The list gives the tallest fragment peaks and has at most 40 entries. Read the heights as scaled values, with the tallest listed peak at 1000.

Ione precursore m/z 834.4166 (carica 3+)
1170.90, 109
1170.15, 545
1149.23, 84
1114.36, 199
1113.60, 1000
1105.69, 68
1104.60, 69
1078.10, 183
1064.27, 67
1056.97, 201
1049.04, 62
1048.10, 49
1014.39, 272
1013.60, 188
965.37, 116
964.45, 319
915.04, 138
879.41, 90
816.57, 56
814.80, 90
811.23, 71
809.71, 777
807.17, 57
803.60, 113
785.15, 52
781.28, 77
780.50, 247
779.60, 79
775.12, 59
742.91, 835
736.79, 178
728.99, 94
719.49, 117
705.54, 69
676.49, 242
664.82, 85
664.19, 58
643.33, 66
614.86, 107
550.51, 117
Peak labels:
550.51 → b10++
614.86 → b11++ +E
664.82 → b12++ +V
728.99 → b13++ +E
779.60 → b14++ +T
814.80 → b15++ +A
879.41 → b16++ +E
915.04 → b17++ +A
964.45 → b18++ +V
1014.39 → b19++ +V
676.49 → b19+++
1078.10 → b20++ +Q
1113.60 → b21++ +A
742.91 → b21+++
1170.15 → b22++ +I
780.50 → b22+++
809.71 → b23+++ +S
1104.60 → b21-H2O++
Candidate peptides:
1) DDKERAEAAIEVETAEAVVQAISG | 99%
Calculated mass: 2500.2293 Da
Error: -0.5 ppm
Matched intensity: 71%
Bonds covered: 14 of 23
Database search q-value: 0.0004
Taxon: Bemisia tabaci
Observed mass: 2500.228 Da

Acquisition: Derived from Bemisia tabaci. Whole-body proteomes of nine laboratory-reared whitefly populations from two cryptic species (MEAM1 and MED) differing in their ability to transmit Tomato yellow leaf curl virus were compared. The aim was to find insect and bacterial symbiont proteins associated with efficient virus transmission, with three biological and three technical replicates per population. The sample: material: whole adult insects; medium: cotton seedlings. The proteins underwent trypsin digestion. The instrument used was LTQ Orbitrap Velos. Fragments were measured at unit resolution, so match them within 0.5 m/z.